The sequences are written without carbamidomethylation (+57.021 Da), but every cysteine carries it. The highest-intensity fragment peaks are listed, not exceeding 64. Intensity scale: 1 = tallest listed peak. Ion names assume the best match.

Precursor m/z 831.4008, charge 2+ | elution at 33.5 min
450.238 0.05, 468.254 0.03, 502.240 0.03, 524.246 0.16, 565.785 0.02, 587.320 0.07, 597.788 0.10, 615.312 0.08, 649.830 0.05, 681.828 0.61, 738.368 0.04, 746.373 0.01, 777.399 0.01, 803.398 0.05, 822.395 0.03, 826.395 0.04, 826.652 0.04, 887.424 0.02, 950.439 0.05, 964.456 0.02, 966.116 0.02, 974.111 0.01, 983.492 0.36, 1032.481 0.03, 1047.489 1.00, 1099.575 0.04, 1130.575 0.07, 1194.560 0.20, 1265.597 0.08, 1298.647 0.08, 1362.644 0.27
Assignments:
746.37	y6
803.40	y7 +G
950.44	y8 +M(+15.99)
1047.49	y9 +P
524.25	y9^2
1194.56	y10 +F
597.79	y10^2
1265.60	y11 +A
1362.64	y12 +P
681.83	y12^2
738.37	y13^2 +L
468.25	b5
615.31	b6 +F
983.49	y9-CH4SO
565.79	y10-CH4SO^2
1298.65	y12-CH4SO
649.83	y12-CH4SO^2
450.24	b5-H2O
587.32	a6
822.40	p-H2O^2
Match: EGLPAFPM(+15.99)GNIDQTR
ID confidence: very high, 99%
Next best: none
Calculated mass: 1660.7879 Da
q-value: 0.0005
Protein: Ketol-acid reductoisomerase, chloroplastic (At3g58610, Q05758)
Position in protein: 420-434
Organism: Arabidopsis thaliana
Measured neutral mass: 1660.787 Da

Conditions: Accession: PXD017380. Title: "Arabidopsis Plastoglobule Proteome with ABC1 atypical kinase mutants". Source species: Arabidopsis thaliana. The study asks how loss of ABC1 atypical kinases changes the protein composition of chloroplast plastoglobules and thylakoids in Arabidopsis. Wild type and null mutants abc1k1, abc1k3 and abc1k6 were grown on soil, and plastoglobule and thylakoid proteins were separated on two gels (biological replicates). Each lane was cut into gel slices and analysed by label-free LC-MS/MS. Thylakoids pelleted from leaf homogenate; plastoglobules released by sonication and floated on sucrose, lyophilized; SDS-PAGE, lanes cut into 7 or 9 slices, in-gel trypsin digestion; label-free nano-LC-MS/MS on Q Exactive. Sample details: strain: Col-0; time: 2.5 weeks growth; medium: soil, 16 hour photoperiod. Peptides were generated by digestion with trypsin. Measurements were performed with Q Exactive as the instrument.